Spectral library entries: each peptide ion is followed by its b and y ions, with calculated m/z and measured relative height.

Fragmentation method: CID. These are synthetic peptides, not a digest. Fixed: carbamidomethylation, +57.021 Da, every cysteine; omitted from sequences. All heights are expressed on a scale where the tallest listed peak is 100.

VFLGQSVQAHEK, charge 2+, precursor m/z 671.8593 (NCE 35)
<mz>247.1441</mz><i>17</i> (b2)
<mz>276.1554</mz><i>4</i> (y2)
<mz>356.1928</mz><i>1</i> (y6^2+)
<mz>360.2282</mz><i>6</i> (b3)
<mz>399.7089</mz><i>1</i> (y7^2+)
<mz>413.2143</mz><i>11</i> (y3)
<mz>417.2496</mz><i>3</i> (b4)
<mz>463.7382</mz><i>2</i> (y8^2+)
<mz>484.2514</mz><i>21</i> (y4)
<mz>492.2489</mz><i>17</i> (y9^2+)
<mz>534.2853</mz><i>1</i> (b10^2+)
<mz>545.3082</mz><i>16</i> (b5)
<mz>548.7909</mz><i>100</i> (y10^2+)
<mz>598.8066</mz><i>2</i> (b11^2+)
<mz>612.3100</mz><i>26</i> (y5)
<mz>622.3251</mz><i>19</i> (y11^2+)
<mz>632.3402</mz><i>4</i> (b6)
<mz>711.3784</mz><i>17</i> (y6)
<mz>731.4086</mz><i>13</i> (b7)
<mz>798.4105</mz><i>47</i> (y7)
<mz>859.4672</mz><i>5</i> (b8)
<mz>926.4690</mz><i>15</i> (y8)
<mz>930.5043</mz><i>5</i> (b9)
<mz>983.4905</mz><i>62</i> (y9)
<mz>1067.5632</mz><i>13</i> (b10)
<mz>1096.5746</mz><i>29</i> (y10)
<mz>1196.6058</mz><i>7</i> (b11)
<mz>1243.6429</mz><i>1</i> (y11)

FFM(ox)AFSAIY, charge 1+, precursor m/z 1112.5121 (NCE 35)
<mz>366.2024</mz><i>1</i> (y3)
<mz>442.1795</mz><i>1</i> (b3)
<mz>453.2344</mz><i>1</i> (y4)
<mz>513.2166</mz><i>3</i> (b4)
<mz>600.3028</mz><i>4</i> (y5)
<mz>660.2850</mz><i>8</i> (b5)
<mz>671.3399</mz><i>10</i> (y6)
<mz>747.3171</mz><i>5</i> (b6)
<mz>818.3542</mz><i>30</i> (b7)
<mz>818.3753</mz><i>30</i> (y7)
<mz>931.4382</mz><i>100</i> (b8)
<mz>965.4437</mz><i>1</i> (y8)

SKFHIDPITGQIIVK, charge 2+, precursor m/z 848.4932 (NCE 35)
<mz>246.1812</mz><i>2</i> (y2)
<mz>359.2653</mz><i>3</i> (y3)
<mz>363.2027</mz><i>2</i> (b3)
<mz>413.2163</mz><i>2</i> (b7^2+)
<mz>436.2842</mz><i>1</i> (y8^2+)
<mz>469.7584</mz><i>2</i> (b8^2+)
<mz>472.3493</mz><i>6</i> (y4)
<mz>500.2616</mz><i>13</i> (b4)
<mz>542.3240</mz><i>1</i> (y10^2+)
<mz>600.4079</mz><i>3</i> (y5)
<mz>612.8222</mz><i>5</i> (b11^2+)
<mz>613.3456</mz><i>39</i> (b5)
<mz>657.4294</mz><i>6</i> (y6)
<mz>667.3956</mz><i>22</i> (y12^2+)
<mz>669.3643</mz><i>17</i> (b12^2+)
<mz>725.9062</mz><i>20</i> (b13^2+)
<mz>728.3726</mz><i>69</i> (b6)
<mz>740.9297</mz><i>27</i> (y13^2+)
<mz>758.4771</mz><i>10</i> (y7)
<mz>775.4405</mz><i>28</i> (b14^2+)
<mz>825.4254</mz><i>3</i> (b7)
<mz>871.5612</mz><i>2</i> (y8)
<mz>938.5094</mz><i>6</i> (b8)
<mz>968.6139</mz><i>100</i> (y9)
<mz>1039.5571</mz><i>3</i> (b9)
<mz>1083.6409</mz><i>66</i> (y10)
<mz>1096.5786</mz><i>2</i> (b10)
<mz>1196.7249</mz><i>26</i> (y11)
<mz>1224.6372</mz><i>5</i> (b11)
<mz>1333.7838</mz><i>11</i> (y12)
<mz>1337.7212</mz><i>8</i> (b12)
<mz>1450.8053</mz><i>7</i> (b13)
<mz>1480.8522</mz><i>2</i> (y13)
<mz>1549.8737</mz><i>3</i> (b14)

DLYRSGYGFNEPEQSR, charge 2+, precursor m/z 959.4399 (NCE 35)
<mz>390.2096</mz><i>4</i> (y3)
<mz>392.1816</mz><i>1</i> (b3)
<mz>519.2521</mz><i>1</i> (y4)
<mz>530.2484</mz><i>1</i> (b9^2+)
<mz>532.2438</mz><i>1</i> (y9^2+)
<mz>548.2827</mz><i>3</i> (b4)
<mz>587.2698</mz><i>1</i> (b10^2+)
<mz>613.7755</mz><i>1</i> (y10^2+)
<mz>616.3049</mz><i>28</i> (y5)
<mz>635.3148</mz><i>1</i> (b5)
<mz>642.2862</mz><i>1</i> (y11^2+)
<mz>692.3362</mz><i>1</i> (b6)
<mz>700.3175</mz><i>1</i> (b12^2+)
<mz>745.3475</mz><i>3</i> (y6)
<mz>763.8528</mz><i>2</i> (y13^2+)
<mz>828.8681</mz><i>1</i> (b14^2+)
<mz>845.3844</mz><i>4</i> (y14^2+)
<mz>855.3995</mz><i>2</i> (b7)
<mz>859.3904</mz><i>3</i> (y7)
<mz>872.3841</mz><i>1</i> (b15^2+)
<mz>901.9265</mz><i>100</i> (y15^2+)
<mz>912.4210</mz><i>2</i> (b8)
<mz>1006.4589</mz><i>2</i> (y8)
<mz>1059.4894</mz><i>3</i> (b9)
<mz>1063.4803</mz><i>6</i> (y9)
<mz>1173.5323</mz><i>5</i> (b10)
<mz>1226.5437</mz><i>2</i> (y10)
<mz>1283.5651</mz><i>5</i> (y11)
<mz>1302.5750</mz><i>24</i> (b11)
<mz>1370.5972</mz><i>8</i> (y12)
<mz>1399.6277</mz><i>1</i> (b12)
<mz>1528.6703</mz><i>6</i> (b13)
<mz>1656.7289</mz><i>1</i> (b14)
<mz>1689.7616</mz><i>1</i> (y14)
<mz>1743.7609</mz><i>1</i> (b15)

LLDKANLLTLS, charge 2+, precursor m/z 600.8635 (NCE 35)
<mz>219.1339</mz><i>20</i> (y2)
<mz>227.1754</mz><i>8</i> (b2)
<mz>271.1708</mz><i>1</i> (b5^2+)
<mz>320.1816</mz><i>21</i> (y3)
<mz>328.1923</mz><i>3</i> (b6^2+)
<mz>342.2024</mz><i>4</i> (b3)
<mz>384.7343</mz><i>1</i> (b7^2+)
<mz>430.2660</mz><i>1</i> (y8^2+)
<mz>433.2657</mz><i>33</i> (y4)
<mz>441.2764</mz><i>7</i> (b8^2+)
<mz>470.2973</mz><i>19</i> (b4)
<mz>491.8002</mz><i>48</i> (b9^2+)
<mz>541.3344</mz><i>10</i> (b5)
<mz>544.3215</mz><i>4</i> (y10^2+)
<mz>546.3497</mz><i>11</i> (y5)
<mz>548.3422</mz><i>73</i> (b10^2+)
<mz>655.3774</mz><i>20</i> (b6)
<mz>660.3926</mz><i>4</i> (y6)
<mz>731.4298</mz><i>2</i> (y7)
<mz>768.4614</mz><i>63</i> (b7)
<mz>859.5247</mz><i>3</i> (y8)
<mz>881.5455</mz><i>100</i> (b8)
<mz>974.5517</mz><i>28</i> (y9)
<mz>982.5931</mz><i>88</i> (b9)
<mz>1087.6357</mz><i>1</i> (y10)
<mz>1095.6772</mz><i>2</i> (b10)

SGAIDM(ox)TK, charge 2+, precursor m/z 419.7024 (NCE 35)
<mz>145.0608</mz><i>17</i> (b2)
<mz>147.1128</mz><i>3</i> (y1)
<mz>216.0979</mz><i>41</i> (b3)
<mz>248.1605</mz><i>4</i> (y2)
<mz>312.1571</mz><i>2</i> (y5^2+)
<mz>329.1819</mz><i>24</i> (b4)
<mz>347.6756</mz><i>22</i> (y6^2+)
<mz>376.1864</mz><i>5</i> (y7^2+)
<mz>395.1959</mz><i>8</i> (y3)
<mz>444.2089</mz><i>4</i> (b5)
<mz>510.2228</mz><i>100</i> (y4)
<mz>591.2443</mz><i>2</i> (b6)
<mz>623.3069</mz><i>73</i> (y5)
<mz>692.2920</mz><i>4</i> (b7)
<mz>694.3440</mz><i>30</i> (y6)
<mz>751.3655</mz><i>4</i> (y7)

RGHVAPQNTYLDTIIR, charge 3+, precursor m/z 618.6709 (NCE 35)
<mz>175.1190</mz><i>2</i> (y1)
<mz>201.1472</mz><i>1</i> (y3^2+)
<mz>214.1299</mz><i>1</i> (b2)
<mz>225.6322</mz><i>1</i> (b4^2+)
<mz>261.1508</mz><i>3</i> (b5^2+)
<mz>288.2030</mz><i>48</i> (y2)
<mz>309.1845</mz><i>1</i> (y5^2+)
<mz>309.6772</mz><i>2</i> (b6^2+)
<mz>351.1888</mz><i>4</i> (b3)
<mz>373.7065</mz><i>9</i> (b7^2+)
<mz>401.2871</mz><i>5</i> (y3)
<mz>430.7279</mz><i>21</i> (b8^2+)
<mz>447.2582</mz><i>2</i> (y7^2+)
<mz>450.2572</mz><i>11</i> (b4)
<mz>481.2518</mz><i>35</i> (b9^2+)
<mz>497.7820</mz><i>4</i> (y8^2+)
<mz>502.3347</mz><i>21</i> (y4)
<mz>521.2943</mz><i>86</i> (b5)
<mz>554.8035</mz><i>14</i> (y9^2+)
<mz>562.7834</mz><i>25</i> (b10^2+)
<mz>617.3617</mz><i>1</i> (y5)
<mz>667.3591</mz><i>100</i> (y11^2+)
<mz>676.8389</mz><i>14</i> (b12^2+)
<mz>702.8777</mz><i>14</i> (y12^2+)
<mz>727.3628</mz><i>10</i> (b13^2+)
<mz>730.4457</mz><i>44</i> (y6)
<mz>746.4056</mz><i>9</i> (b7)
<mz>752.4119</mz><i>4</i> (y13^2+)
<mz>820.9414</mz><i>3</i> (y14^2+)
<mz>840.4468</mz><i>10</i> (b15^2+)
<mz>849.4521</mz><i>3</i> (y15^2+)
<mz>860.4485</mz><i>4</i> (b8)
<mz>893.5091</mz><i>26</i> (y7)
<mz>961.4962</mz><i>2</i> (b9)
<mz>994.5568</mz><i>8</i> (y8)
<mz>1108.5997</mz><i>10</i> (y9)
<mz>1124.5596</mz><i>1</i> (b10)
<mz>1237.6437</mz><i>1</i> (b11)
<mz>1333.7111</mz><i>1</i> (y11)
<mz>1404.7482</mz><i>1</i> (y12)

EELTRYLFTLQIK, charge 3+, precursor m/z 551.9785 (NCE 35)
<mz>194.6314</mz><i>1</i> (y3^2+)
<mz>251.1734</mz><i>1</i> (y4^2+)
<mz>259.0925</mz><i>2</i> (b2)
<mz>260.1969</mz><i>2</i> (y2)
<mz>301.6972</mz><i>7</i> (y5^2+)
<mz>315.1663</mz><i>1</i> (b5^2+)
<mz>372.1765</mz><i>1</i> (b3)
<mz>375.2314</mz><i>21</i> (y6^2+)
<mz>388.2554</mz><i>23</i> (y3)
<mz>431.7735</mz><i>3</i> (y7^2+)
<mz>453.2400</mz><i>6</i> (b7^2+)
<mz>473.2242</mz><i>1</i> (b4)
<mz>501.3395</mz><i>17</i> (y4)
<mz>513.3051</mz><i>2</i> (y8^2+)
<mz>526.7742</mz><i>5</i> (b8^2+)
<mz>577.2980</mz><i>2</i> (b9^2+)
<mz>591.3557</mz><i>11</i> (y9^2+)
<mz>602.3872</mz><i>48</i> (y5)
<mz>629.3253</mz><i>1</i> (b5)
<mz>633.8401</mz><i>1</i> (b10^2+)
<mz>641.8795</mz><i>15</i> (y10^2+)
<mz>697.8694</mz><i>1</i> (b11^2+)
<mz>698.4216</mz><i>17</i> (y11^2+)
<mz>749.4556</mz><i>100</i> (y6)
<mz>754.4114</mz><i>2</i> (b12^2+)
<mz>762.9429</mz><i>1</i> (y12^2+)
<mz>792.3887</mz><i>1</i> (b6)
<mz>862.5397</mz><i>4</i> (y7)
<mz>905.4727</mz><i>1</i> (b7)
<mz>1025.6030</mz><i>1</i> (y8)
<mz>1052.5411</mz><i>1</i> (b8)
<mz>1153.5887</mz><i>1</i> (b9)
<mz>1395.8358</mz><i>1</i> (y11)

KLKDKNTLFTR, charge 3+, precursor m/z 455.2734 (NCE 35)
<mz>175.1190</mz><i>11</i> (y1)
<mz>212.1212</mz><i>1</i> (y3^2+)
<mz>242.1863</mz><i>12</i> (b2)
<mz>243.1577</mz><i>3</i> (b4^2+)
<mz>276.1666</mz><i>7</i> (y2)
<mz>307.2052</mz><i>8</i> (b5^2+)
<mz>319.1870</mz><i>2</i> (y5^2+)
<mz>364.2267</mz><i>14</i> (b6^2+)
<mz>370.2813</mz><i>6</i> (b3)
<mz>376.2085</mz><i>6</i> (y6^2+)
<mz>414.7505</mz><i>16</i> (b7^2+)
<mz>423.2350</mz><i>100</i> (y3)
<mz>440.2560</mz><i>38</i> (y7^2+)
<mz>471.2926</mz><i>24</i> (b8^2+)
<mz>485.3082</mz><i>9</i> (b4)
<mz>497.7694</mz><i>13</i> (y8^2+)
<mz>536.3191</mz><i>39</i> (y4)
<mz>561.8170</mz><i>81</i> (y9^2+)
<mz>595.3506</mz><i>7</i> (b10^2+)
<mz>613.4032</mz><i>10</i> (b5)
<mz>618.3589</mz><i>66</i> (y10^2+)
<mz>637.3668</mz><i>27</i> (y5)
<mz>727.4461</mz><i>1</i> (b6)
<mz>751.4097</mz><i>11</i> (y6)
<mz>828.4938</mz><i>1</i> (b7)
<mz>879.5047</mz><i>2</i> (y7)
<mz>941.5778</mz><i>1</i> (b8)
<mz>994.5316</mz><i>2</i> (y8)

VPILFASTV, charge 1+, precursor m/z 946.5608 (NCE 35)
<mz>306.1660</mz><i>2</i> (y3)
<mz>310.2125</mz><i>2</i> (b3)
<mz>377.2031</mz><i>1</i> (y4)
<mz>423.2966</mz><i>12</i> (b4)
<mz>524.2715</mz><i>9</i> (y5)
<mz>570.3650</mz><i>36</i> (b5)
<mz>637.3555</mz><i>17</i> (y6)
<mz>641.4021</mz><i>100</i> (b6)
<mz>728.4341</mz><i>23</i> (b7)
<mz>750.4396</mz><i>1</i> (y7)
<mz>829.4818</mz><i>21</i> (b8)
<mz>847.4924</mz><i>8</i> (y8)

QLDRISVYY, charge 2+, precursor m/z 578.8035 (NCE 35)
<mz>182.0812</mz><i>13</i> (y1)
<mz>242.1499</mz><i>2</i> (b2)
<mz>257.1426</mz><i>1</i> (b4^2+)
<mz>313.6847</mz><i>1</i> (b5^2+)
<mz>345.1445</mz><i>100</i> (y2)
<mz>357.1768</mz><i>1</i> (b3)
<mz>357.2007</mz><i>1</i> (b6^2+)
<mz>406.7349</mz><i>7</i> (b7^2+)
<mz>444.2129</mz><i>5</i> (y3)
<mz>458.2322</mz><i>1</i> (y7^2+)
<mz>488.2665</mz><i>39</i> (b8^2+)
<mz>513.2780</mz><i>3</i> (b4)
<mz>514.7742</mz><i>1</i> (y8^2+)
<mz>531.2449</mz><i>5</i> (y4)
<mz>626.3621</mz><i>9</i> (b5)
<mz>644.3290</mz><i>2</i> (y5)
<mz>713.3940</mz><i>9</i> (b6)
<mz>800.4301</mz><i>2</i> (y6)
<mz>812.4625</mz><i>90</i> (b7)
<mz>915.4570</mz><i>9</i> (y7)
<mz>975.5258</mz><i>22</i> (b8)
<mz>1028.5411</mz><i>1</i> (y8)

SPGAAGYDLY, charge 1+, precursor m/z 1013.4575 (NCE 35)
<mz>295.1652</mz><i>1</i> (y2)
<mz>313.1506</mz><i>2</i> (b4)
<mz>384.1878</mz><i>11</i> (b5)
<mz>410.1922</mz><i>2</i> (y3)
<mz>441.2092</mz><i>5</i> (b6)
<mz>573.2555</mz><i>2</i> (y4)
<mz>604.2725</mz><i>24</i> (b7)
<mz>630.2770</mz><i>11</i> (y5)
<mz>701.3141</mz><i>36</i> (y6)
<mz>719.2995</mz><i>65</i> (b8)
<mz>772.3512</mz><i>5</i> (y7)
<mz>829.3727</mz><i>16</i> (y8)
<mz>832.3835</mz><i>100</i> (b9)
<mz>926.4254</mz><i>11</i> (y9)

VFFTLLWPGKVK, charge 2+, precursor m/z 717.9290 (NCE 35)
<mz>246.1812</mz><i>5</i> (y2)
<mz>247.1441</mz><i>12</i> (b2)
<mz>374.2762</mz><i>5</i> (y3)
<mz>394.2125</mz><i>6</i> (b3)
<mz>414.2605</mz><i>1</i> (y7^2+)
<mz>431.2976</mz><i>16</i> (y4)
<mz>495.2602</mz><i>9</i> (b4)
<mz>521.3264</mz><i>8</i> (y9^2+)
<mz>528.3504</mz><i>100</i> (y5)
<mz>594.8606</mz><i>76</i> (y10^2+)
<mz>595.3420</mz><i>76</i> (b10^2+)
<mz>608.3442</mz><i>18</i> (b5)
<mz>644.8763</mz><i>4</i> (b11^2+)
<mz>668.3948</mz><i>22</i> (y11^2+)
<mz>714.4297</mz><i>1</i> (y6)
<mz>721.4283</mz><i>2</i> (b6)
<mz>827.5138</mz><i>89</i> (y7)
<mz>907.5076</mz><i>24</i> (b7)
<mz>940.5978</mz><i>29</i> (y8)
<mz>1004.5604</mz><i>2</i> (b8)
<mz>1041.6455</mz><i>27</i> (y9)
<mz>1061.5819</mz><i>1</i> (b9)
<mz>1188.7140</mz><i>20</i> (y10)
<mz>1189.6769</mz><i>16</i> (b10)
<mz>1288.7452</mz><i>19</i> (b11)
<mz>1335.7823</mz><i>1</i> (y11)